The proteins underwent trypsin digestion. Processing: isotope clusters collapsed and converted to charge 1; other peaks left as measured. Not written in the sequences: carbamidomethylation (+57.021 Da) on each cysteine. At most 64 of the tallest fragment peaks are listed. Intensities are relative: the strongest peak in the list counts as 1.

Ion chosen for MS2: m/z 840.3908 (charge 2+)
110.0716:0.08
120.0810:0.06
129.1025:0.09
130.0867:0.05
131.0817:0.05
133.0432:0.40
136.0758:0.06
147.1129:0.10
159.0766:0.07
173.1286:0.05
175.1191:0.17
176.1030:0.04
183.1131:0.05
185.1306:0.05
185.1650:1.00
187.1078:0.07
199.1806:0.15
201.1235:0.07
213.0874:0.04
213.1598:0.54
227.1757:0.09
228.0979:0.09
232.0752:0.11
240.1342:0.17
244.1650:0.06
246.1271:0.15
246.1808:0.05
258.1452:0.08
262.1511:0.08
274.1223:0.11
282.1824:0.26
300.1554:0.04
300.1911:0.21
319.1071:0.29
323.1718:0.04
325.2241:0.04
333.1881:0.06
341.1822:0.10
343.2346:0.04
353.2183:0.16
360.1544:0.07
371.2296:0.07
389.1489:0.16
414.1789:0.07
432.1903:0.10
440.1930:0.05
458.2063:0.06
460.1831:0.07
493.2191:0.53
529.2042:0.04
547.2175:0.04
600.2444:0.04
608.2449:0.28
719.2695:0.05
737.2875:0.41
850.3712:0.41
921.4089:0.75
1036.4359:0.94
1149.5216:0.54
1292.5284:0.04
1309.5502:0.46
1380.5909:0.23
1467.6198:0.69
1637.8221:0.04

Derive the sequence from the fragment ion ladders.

The precursor has m/z 840.3908 and charge 2+, which gives a neutral mass of 1678.767 Da.

y ions, from the C-terminus, starting at water plus a proton (19.018):
y1 175.1191: +156.1013 = R
y2 262.1511: +87.0320 = S
y3 333.1881: +71.0370 = A
y4 493.2191: +160.0310 = C(+57.02)
y5 608.2449: +115.0258 = D
y6 737.2875: +129.0426 = E
y7 850.3712: +113.0837 = L/I
y8 921.4089: +71.0377 = A
y9 1036.4359: +115.0270 = D
y10 1149.5216: +113.0857 = L/I
y11 1309.5502: +160.0286 = C(+57.02)
y12 1380.5909: +71.0407 = A
y13 1467.6198: +87.0289 = S
Step from the last y ion to MH+: 212.15 = a gap consistent with L/I + V

Reading from the N-terminal end, the b series starts at a proton (1.007):
b2 213.1598: +212.1525 = a gap consistent with L/I + V
b3 300.1911: +87.0313 = S
b4 371.2296: +71.0385 = A

From these steps alone: (212.1525 Da)SACLDALEDCASR. Each L may be isoleucine.

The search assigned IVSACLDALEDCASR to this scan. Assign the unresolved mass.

IV weighs 212.152, for the gap of 212.1525.
The peptide's calculated mass is 1678.765 Da.

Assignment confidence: near certain
Annotated peaks:
175.12  y1 +R
262.15  y2 +S
333.19  y3 +A
493.22  y4 +C
608.24  y5 +D
737.29  y6 +E
850.37  y7 +L
921.41  y8 +A
1036.44  y9 +D
1149.52  y10 +L
1309.55  y11 +C
1380.59  y12 +A
1467.62  y13 +S
213.16  b2 +IV
300.19  b3 +S
371.23  b4 +A
1292.53  y11-NH3
282.18  b3-H2O
353.22  b4-H2O
185.17  a2
343.23  a4
131.08  int. SA-CO
159.08  int. SA
187.11  int. VS
232.08  int. AC
240.13  int. VSA-H2O
246.13  int. CL-CO
258.15  int. VSA
274.12  int. CL
300.16  int. LDA
319.11  int. SAC
389.15  int. CLD
432.19  int. SACL
460.18  int. ACLD
133.04  imm. C(cam)